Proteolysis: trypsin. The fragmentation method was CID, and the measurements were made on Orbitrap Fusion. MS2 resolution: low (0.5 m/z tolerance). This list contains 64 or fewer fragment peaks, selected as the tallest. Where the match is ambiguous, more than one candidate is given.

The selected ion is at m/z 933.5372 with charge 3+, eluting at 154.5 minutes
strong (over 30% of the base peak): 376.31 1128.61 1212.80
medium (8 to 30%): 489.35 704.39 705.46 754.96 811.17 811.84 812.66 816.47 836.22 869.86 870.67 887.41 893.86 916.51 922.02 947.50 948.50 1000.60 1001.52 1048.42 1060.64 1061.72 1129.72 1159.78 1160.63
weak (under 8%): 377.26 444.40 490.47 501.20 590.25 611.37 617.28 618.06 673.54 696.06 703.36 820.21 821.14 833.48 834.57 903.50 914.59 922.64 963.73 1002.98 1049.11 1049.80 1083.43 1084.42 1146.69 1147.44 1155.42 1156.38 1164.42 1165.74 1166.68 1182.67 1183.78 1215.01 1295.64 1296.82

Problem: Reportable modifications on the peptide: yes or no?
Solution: Yes, list a TMT 6/10/11-plex tag on the N-terminus and a TMT 6/10/11-plex tag on K22.

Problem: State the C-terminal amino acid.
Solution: The residue is lysine (K).

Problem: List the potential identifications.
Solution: {"(tmt)-SASDLLALQPAETLVINESQLK(tmt)": 0.99}

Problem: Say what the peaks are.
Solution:
376.31,y1+
377.26,y1+ isotope
489.35,y2+
490.47,y2+ isotope
590.25,b4+
617.28,y3+
703.36,b5+
704.39,y4+
754.96,b13-H2O++
816.47,b6+
833.48,y5+
836.22,y13++
869.86,b15++
887.41,b7+
947.50,y6+
1000.60,b8+
1001.52,b8+ isotope
1048.42,b18++ or y17++
1060.64,y7+
1128.61,b9+
1129.72,b9+ isotope
1146.69,b20-H2O++
1159.78,y8+
1160.63,y8+ isotope

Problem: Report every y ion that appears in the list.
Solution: y1, y2, y3, y4, y5, y6, y7, y8 and y13.

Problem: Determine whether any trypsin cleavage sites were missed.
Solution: None present.

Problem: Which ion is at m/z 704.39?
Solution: m/z 704.39 is y4+: the last 4 residues (SQLK), charge 1+.